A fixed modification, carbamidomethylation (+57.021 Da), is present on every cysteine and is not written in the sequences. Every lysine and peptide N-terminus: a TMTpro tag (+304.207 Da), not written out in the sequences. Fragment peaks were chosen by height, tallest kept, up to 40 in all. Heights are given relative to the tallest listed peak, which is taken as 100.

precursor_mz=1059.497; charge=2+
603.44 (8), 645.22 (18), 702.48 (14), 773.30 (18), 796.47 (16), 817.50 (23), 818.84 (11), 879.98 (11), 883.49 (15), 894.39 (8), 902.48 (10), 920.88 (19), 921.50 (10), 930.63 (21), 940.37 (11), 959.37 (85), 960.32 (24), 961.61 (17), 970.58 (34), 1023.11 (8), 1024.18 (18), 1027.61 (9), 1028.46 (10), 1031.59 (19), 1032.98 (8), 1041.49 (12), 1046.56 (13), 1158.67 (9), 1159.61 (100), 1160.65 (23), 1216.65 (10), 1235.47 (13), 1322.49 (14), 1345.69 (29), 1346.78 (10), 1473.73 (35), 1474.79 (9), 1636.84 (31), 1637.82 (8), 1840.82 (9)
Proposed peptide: YTNLSYIGEGAYGM[Oxidation]VC
Confidence in the match: 99%
Mods: oxidation on M14
Monoisotopic mass: 2116.9770 Da
Explained intensity: 65%
Cleavages seen: 9 of 15
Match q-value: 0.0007
Protein: Mitogen-activated protein kinase 1 (MAPK1, P28482)
Position in protein: 25-40
Neutral mass: 2116.979 Da
Peak annotations:
645.22  y5
773.30  y7
902.48  y8
959.37  y9
1235.47  y11
1322.49  y12
796.47  b4
883.49  b5
1046.56  b6
1159.61  b7
1216.65  b8
1345.69  b9
1473.73  b11
1636.84  b12
1840.82  b14
1028.46  b6-H2O
960.32  y9 M+1
1160.65  b7 M+1
1346.78  b9 M+1
1474.79  b11 M+1
1637.82  b12 M+1

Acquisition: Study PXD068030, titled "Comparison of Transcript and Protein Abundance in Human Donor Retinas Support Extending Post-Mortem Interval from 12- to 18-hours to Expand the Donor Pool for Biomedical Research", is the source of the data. The biological source of the sample is Homo sapiens. The sample: material: retina (macular punch inferior to fovea); mixed in multiplex: post-mortem interval 12 h and 18 h, 7 donors; fraction: high pH fraction 23% acetonitrile. The protease here was trypsin. MS instrument: Orbitrap Eclipse | fragmentation: CID. MS2 resolution: low (0.5 m/z tolerance).